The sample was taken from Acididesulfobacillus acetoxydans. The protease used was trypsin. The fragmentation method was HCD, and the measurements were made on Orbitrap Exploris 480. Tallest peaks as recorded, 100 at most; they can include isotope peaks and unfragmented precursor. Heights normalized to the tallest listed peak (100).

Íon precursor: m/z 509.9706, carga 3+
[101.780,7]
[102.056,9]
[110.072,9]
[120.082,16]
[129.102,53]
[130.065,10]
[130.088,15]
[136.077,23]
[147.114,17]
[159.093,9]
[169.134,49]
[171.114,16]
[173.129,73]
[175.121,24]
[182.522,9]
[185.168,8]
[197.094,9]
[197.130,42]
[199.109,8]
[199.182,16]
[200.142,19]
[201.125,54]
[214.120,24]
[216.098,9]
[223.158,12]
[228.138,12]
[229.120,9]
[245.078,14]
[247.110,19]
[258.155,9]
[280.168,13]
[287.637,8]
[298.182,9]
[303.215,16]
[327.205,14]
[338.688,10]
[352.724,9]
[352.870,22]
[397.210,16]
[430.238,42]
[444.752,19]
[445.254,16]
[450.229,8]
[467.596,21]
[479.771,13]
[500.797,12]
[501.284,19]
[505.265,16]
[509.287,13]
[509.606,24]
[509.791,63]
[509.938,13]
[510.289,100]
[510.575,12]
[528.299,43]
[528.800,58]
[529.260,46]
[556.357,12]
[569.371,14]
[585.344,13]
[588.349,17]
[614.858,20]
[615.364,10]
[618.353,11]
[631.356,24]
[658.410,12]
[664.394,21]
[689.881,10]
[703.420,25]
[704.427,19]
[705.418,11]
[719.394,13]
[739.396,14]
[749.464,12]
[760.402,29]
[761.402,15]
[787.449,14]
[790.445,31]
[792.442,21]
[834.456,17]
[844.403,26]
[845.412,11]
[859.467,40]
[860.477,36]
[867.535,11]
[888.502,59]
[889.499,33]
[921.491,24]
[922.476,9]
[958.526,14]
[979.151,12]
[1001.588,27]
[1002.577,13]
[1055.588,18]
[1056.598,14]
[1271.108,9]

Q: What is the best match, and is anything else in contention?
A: {"SLVNLITENQIKR": "99%"}

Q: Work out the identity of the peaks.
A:
* 175.12 = y1 +R
* 303.22 = y2 +K
* 658.41 = y5 +NQI
* 787.45 = y6 +E
* 888.50 = y7 +T
* 444.75 = y7(2+)
* 1001.59 = y8 +I
* 614.86 = y10(2+) +NL
* 664.39 = y11(2+) +V
* 201.13 = b2 +SL
* 200.14 = y3-17(2+)
* 397.21 = b4-17
* 173.13 = a2
* 327.21 = int(LVN)
* 102.06 = imm E
* 445.25 = y7(2+) M+1
* 615.36 = y10(2+) M+1
* 889.50 = y7 M+1
Further peaks fit a co-eluting peptide: IKDIVPTVLPVVEAQEKR (4+, m/z 509.31): b5 569.37, y5 631.36, y6 760.40, y7 859.47, y9 1055.59